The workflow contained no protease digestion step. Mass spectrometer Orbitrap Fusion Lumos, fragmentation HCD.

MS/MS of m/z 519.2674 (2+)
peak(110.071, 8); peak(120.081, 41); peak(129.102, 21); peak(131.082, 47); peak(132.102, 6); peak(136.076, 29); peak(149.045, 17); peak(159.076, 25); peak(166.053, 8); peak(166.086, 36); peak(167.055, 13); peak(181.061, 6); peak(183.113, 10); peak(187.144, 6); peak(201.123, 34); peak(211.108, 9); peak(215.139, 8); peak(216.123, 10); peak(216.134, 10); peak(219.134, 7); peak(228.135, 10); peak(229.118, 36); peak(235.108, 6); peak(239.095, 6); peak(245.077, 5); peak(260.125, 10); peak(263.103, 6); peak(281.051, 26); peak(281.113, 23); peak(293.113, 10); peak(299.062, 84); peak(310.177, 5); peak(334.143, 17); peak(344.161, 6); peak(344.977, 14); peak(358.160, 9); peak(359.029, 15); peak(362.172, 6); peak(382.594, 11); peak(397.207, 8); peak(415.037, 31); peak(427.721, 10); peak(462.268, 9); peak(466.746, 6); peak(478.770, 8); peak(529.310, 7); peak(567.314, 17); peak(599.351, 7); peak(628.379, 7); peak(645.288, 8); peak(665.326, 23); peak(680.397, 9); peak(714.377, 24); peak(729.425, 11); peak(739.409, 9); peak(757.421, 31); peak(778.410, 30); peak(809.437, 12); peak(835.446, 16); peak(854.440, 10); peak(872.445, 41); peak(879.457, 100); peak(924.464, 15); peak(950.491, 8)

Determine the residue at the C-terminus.
F = phenylalanine.

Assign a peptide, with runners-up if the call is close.
1. SATLRVEDF, probability 0.99

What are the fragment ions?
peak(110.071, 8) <?>; peak(120.081, 41) <F immonium>; peak(129.102, 21) <?>; peak(131.082, 47) <a2>; peak(132.102, 6) <?>; peak(136.076, 29) <?>; peak(149.045, 17) <?>; peak(159.076, 25) <b2>; peak(166.053, 8) <?>; peak(166.086, 36) <y1>; peak(167.055, 13) <?>; peak(181.061, 6) <?>; peak(183.113, 10) <?>; peak(187.144, 6) <int(TL-CO)>; peak(201.123, 34) <int(VE-CO)>; peak(211.108, 9) <int(VE-H2O)>; peak(215.139, 8) <int(TL)>; peak(216.123, 10) <?>; peak(216.134, 10) <?>; peak(219.134, 7) <?>; peak(228.135, 10) <?>; peak(229.118, 36) <int(VE)>; peak(235.108, 6) <?>; peak(239.095, 6) <?>; peak(245.077, 5) <int(ED)>; peak(260.125, 10) <b3>; peak(263.103, 6) <y2-H2O>; peak(281.051, 26) <?>; peak(281.113, 23) <y2>; peak(293.113, 10) <?>; peak(299.062, 84) <?>; peak(310.177, 5) <?>; peak(334.143, 17) <?>; peak(344.161, 6) <?>; peak(344.977, 14) <?>; peak(358.160, 9) <?>; peak(359.029, 15) <?>; peak(362.172, 6) <?>; peak(382.594, 11) <?>; peak(397.207, 8) <?>; peak(415.037, 31) <?>; peak(427.721, 10) <b8-H2O^2>; peak(462.268, 9) <?>; peak(466.746, 6) <y8-H2O^2>; peak(478.770, 8) <?>; peak(529.310, 7) <b5>; peak(567.314, 17) <?>; peak(599.351, 7) <?>; peak(628.379, 7) <b6>; peak(645.288, 8) <?>; peak(665.326, 23) <y5>; peak(680.397, 9) <?>; peak(714.377, 24) <?>; peak(729.425, 11) <a7>; peak(739.409, 9) <b7-H2O>; peak(757.421, 31) <b7>; peak(778.410, 30) <y6>; peak(809.437, 12) <?>; peak(835.446, 16) <?>; peak(854.440, 10) <b8-H2O>; peak(872.445, 41) <b8>; peak(879.457, 100) <y7>; peak(924.464, 15) <?>; peak(950.491, 8) <y8>

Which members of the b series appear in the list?
b2, b3, b5, b6, b7 and b8.